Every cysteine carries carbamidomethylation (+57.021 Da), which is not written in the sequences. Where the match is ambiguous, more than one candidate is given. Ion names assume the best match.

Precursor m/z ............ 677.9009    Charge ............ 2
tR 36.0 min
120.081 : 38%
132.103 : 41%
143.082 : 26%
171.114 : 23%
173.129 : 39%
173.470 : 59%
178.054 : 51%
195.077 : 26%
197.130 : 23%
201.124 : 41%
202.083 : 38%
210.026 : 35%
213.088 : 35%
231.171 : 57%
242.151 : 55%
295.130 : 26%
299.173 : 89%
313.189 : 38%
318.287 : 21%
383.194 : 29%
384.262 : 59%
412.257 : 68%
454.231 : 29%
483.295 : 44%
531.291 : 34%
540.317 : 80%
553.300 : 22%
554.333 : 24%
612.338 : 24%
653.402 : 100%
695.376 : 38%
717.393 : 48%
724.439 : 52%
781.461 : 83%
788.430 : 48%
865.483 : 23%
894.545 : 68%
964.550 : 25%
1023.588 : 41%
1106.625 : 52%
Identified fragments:
132.103  y1
231.171  y2
143.082  b2
242.151  b3
299.173  b4
412.257  b5
540.317  b6
653.402  b7
724.439  b8
781.461  b9
894.545  b10
1023.588  b11
1106.625  b12-H2O
384.262  a5
171.114  AV internal
173.129  TV-CO internal
201.124  TV internal
313.189  QIA internal
ID: AAVGIQIAGLETVI, 99%
Mods: none
Elemental formula: C61H107N15O19
Calculated monoisotopic mass: 1353.7868 Da
Error: +0.4 ppm
Backbone bonds with an ion: 12 of 13
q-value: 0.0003
Neutral mass: 1353.787 Da

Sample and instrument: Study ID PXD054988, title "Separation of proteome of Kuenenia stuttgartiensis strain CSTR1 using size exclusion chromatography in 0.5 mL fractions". Sample species: Candidatus Kuenenia stuttgartensis. Conditions of this sample: run type: fraction series; strain: CSTR1; material: cell extract; extract: size exclusion fraction F3 (0.5 mL); fraction: F3. The protease here was trypsin. The fragmentation method was HCD, and the measurements were made on Orbitrap Fusion.